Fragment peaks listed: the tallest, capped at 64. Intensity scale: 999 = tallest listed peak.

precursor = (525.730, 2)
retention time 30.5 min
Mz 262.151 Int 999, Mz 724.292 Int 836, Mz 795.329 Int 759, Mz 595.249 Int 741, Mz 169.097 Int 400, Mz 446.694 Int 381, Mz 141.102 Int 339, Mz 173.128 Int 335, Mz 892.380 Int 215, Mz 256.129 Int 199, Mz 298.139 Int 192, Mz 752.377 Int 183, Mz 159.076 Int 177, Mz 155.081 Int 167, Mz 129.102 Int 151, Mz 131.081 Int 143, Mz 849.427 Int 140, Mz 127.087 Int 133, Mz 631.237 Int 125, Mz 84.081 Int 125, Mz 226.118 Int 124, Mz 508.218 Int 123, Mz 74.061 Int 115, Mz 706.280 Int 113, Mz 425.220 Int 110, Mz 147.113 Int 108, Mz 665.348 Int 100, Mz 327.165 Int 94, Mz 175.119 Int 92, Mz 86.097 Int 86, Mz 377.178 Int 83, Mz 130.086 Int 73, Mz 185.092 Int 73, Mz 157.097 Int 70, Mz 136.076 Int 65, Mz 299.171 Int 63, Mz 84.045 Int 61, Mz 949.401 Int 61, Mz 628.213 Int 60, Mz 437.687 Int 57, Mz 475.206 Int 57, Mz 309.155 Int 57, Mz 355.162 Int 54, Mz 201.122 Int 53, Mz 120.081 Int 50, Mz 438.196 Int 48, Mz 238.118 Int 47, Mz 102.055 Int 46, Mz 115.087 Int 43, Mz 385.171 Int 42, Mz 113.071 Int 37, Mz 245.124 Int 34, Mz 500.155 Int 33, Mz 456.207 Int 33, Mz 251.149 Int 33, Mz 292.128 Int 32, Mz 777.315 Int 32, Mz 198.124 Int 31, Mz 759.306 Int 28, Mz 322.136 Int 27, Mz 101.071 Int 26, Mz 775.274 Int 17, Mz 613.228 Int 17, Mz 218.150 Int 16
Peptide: TGPAESMDSR
Chance of being right: 99%
Not ruled out: n/a
Organism: Mus musculus
Neutral mass: 1049.445 Da
Residues whose order the peaks leave open: none
Interpreted peaks:
Mz 262.151 Int 999 (y2), Mz 724.292 Int 836 (y6), Mz 795.329 Int 759 (y7), Mz 595.249 Int 741 (y5), Mz 169.097 Int 400 (int. PA), Mz 446.694 Int 381 (y8^2), Mz 141.102 Int 339 (int. PA-28), Mz 173.128 Int 335 (n/a), Mz 892.380 Int 215 (y8), Mz 256.129 Int 199 (b3), Mz 298.139 Int 192 (int. PAE), Mz 752.377 Int 183 (n/a), Mz 159.076 Int 177 (b2), Mz 155.081 Int 167 (int. GP), Mz 129.102 Int 151 (n/a), Mz 131.081 Int 143 (a2), Mz 849.427 Int 140 (n/a), Mz 127.087 Int 133 (int. GP-28), Mz 631.237 Int 125 (int. PAESMD), Mz 84.081 Int 125 (n/a), Mz 226.118 Int 124 (int. GPA), Mz 508.218 Int 123 (y4), Mz 74.061 Int 115 (a1), Mz 706.280 Int 113 (y6-18), Mz 425.220 Int 110 (n/a), Mz 147.113 Int 108 (n/a), Mz 665.348 Int 100 (n/a), Mz 327.165 Int 94 (b4), Mz 175.119 Int 92 (y1), Mz 86.097 Int 86 (n/a), Mz 377.178 Int 83 (y3), Mz 130.086 Int 73 (n/a), Mz 185.092 Int 73 (n/a), Mz 157.097 Int 70 (n/a), Mz 136.076 Int 65 (n/a), Mz 299.171 Int 63 (a4), Mz 84.045 Int 61 (imm. E-18), Mz 949.401 Int 61 (y9), Mz 628.213 Int 60 (n/a), Mz 437.687 Int 57 (y8-18^2), Mz 475.206 Int 57 (y9^2), Mz 309.155 Int 57 (b4-18), Mz 355.162 Int 54 (int. GPAE), Mz 201.122 Int 53 (n/a), Mz 120.081 Int 50 (n/a), Mz 438.196 Int 48 (b5-18), Mz 238.118 Int 47 (b3-18), Mz 102.055 Int 46 (imm. E), Mz 115.087 Int 43 (n/a), Mz 385.171 Int 42 (int. PAES), Mz 113.071 Int 37 (n/a), Mz 245.124 Int 34 (y2-17), Mz 500.155 Int 33 (n/a), Mz 456.207 Int 33 (b5), Mz 251.149 Int 33 (n/a), Mz 292.128 Int 32 (n/a), Mz 777.315 Int 32 (y7-18), Mz 198.124 Int 31 (n/a), Mz 759.306 Int 28 (n/a), Mz 322.136 Int 27 (n/a), Mz 101.071 Int 26 (n/a), Mz 775.274 Int 17 (n/a), Mz 613.228 Int 17 (n/a), Mz 218.150 Int 16 (n/a)

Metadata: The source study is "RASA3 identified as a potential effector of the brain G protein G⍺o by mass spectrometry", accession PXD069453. The analysed material came from Mus musculus. The sample: material: whole brain lysate immunoprecipitate; treatment: control IgG IP; extract: gel plug in-gel tryptic digest. Enzymatic digestion was performed using trypsin. For these measurements the instrument was Q Exactive Plus.